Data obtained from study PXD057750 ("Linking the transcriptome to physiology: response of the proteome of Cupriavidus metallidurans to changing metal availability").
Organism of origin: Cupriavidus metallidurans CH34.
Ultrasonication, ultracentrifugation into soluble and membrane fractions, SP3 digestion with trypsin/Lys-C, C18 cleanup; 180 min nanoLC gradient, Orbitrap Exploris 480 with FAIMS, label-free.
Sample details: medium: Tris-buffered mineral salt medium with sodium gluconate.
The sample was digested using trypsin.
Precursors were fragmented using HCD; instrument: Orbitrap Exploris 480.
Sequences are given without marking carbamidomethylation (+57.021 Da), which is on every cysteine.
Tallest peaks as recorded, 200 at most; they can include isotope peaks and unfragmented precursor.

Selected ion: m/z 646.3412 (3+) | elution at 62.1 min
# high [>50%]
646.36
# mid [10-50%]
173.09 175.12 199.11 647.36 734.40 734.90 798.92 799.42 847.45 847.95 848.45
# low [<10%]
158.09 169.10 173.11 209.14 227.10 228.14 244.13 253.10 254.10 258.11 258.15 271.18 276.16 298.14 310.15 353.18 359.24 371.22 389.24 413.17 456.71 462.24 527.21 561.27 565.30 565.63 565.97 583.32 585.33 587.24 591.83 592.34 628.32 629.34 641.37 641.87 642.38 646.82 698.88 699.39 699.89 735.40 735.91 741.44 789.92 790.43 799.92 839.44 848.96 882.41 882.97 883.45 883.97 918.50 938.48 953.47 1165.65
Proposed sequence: TAAPEADVQVVDRPEAIR (confident)
Mods: none
Elemental formula: C82H137N25O29
Precursor error: +0.2 ppm
Explained intensity: 61%
Cleavages seen: 11 of 17
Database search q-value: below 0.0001
Species: Cupriavidus metallidurans
Explained peaks: 158.09: y1-NH3, 169.10: internal AP, 173.09: b2, 175.12: y1, 199.11: internal PE-CO, 227.10: internal PE, 228.14: internal VQ, 244.13: b3, 271.18: y2-NH3, 359.24: y3, 371.22: y6++, 413.17: internal PEAD, 565.30: y15+++, 565.63: y15+++ iso1, 583.32: y10-NH3++, 585.33: y5, 591.83: y10++, 592.34: y10++ iso1, 641.37: y11++, 641.87: y11++ iso1, 698.88: y12++, 734.40: y13++, 734.90: y13++ iso1, 735.40: y13++ iso2, 735.91: y13++ iso3, 741.44: y6, 789.92: y14-H2O++, 798.92: y14++, 799.42: y14++ iso1, 799.92: y14++ iso2, 839.44: y7-NH3, 847.45: y15++, 847.95: y15++ iso1, 848.45: y15++ iso2, 848.96: y15++ iso3, 882.97: y16++